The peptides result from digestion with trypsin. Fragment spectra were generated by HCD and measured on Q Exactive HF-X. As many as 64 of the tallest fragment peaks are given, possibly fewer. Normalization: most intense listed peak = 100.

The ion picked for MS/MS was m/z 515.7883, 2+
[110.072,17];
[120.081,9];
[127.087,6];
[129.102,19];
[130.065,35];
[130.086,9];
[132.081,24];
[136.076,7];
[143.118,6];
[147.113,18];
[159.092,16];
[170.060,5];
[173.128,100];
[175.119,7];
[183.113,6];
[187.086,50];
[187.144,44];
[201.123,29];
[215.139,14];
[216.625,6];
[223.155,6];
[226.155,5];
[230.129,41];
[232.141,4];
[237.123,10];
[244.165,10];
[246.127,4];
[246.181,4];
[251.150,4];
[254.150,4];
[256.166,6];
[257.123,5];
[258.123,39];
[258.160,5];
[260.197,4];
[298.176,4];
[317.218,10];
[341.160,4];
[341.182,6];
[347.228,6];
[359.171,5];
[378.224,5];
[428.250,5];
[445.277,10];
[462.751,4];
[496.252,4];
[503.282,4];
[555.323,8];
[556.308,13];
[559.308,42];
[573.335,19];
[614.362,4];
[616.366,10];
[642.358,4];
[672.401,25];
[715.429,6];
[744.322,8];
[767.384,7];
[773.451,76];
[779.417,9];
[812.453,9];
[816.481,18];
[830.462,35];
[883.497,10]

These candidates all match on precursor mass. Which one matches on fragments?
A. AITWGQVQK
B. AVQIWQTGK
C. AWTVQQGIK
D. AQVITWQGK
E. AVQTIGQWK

Which one? C, AWTVQQGIK. The b and y ion matches total 1 for A, 1 for B, 9 for C, 1 for D and 1 for E.

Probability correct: 99%
Fragment annotation:
y1-18	129.102
y1-17	130.086
y1	147.113
W immonium	159.092
a2	230.129
b2	258.123
y2	260.197
y3	317.218
b3-18	341.160
b3	359.171
y7-18^2	378.224
y4-17	428.250
y4	445.277
y5-17	556.308
y5	573.335
y6	672.401
y7	773.451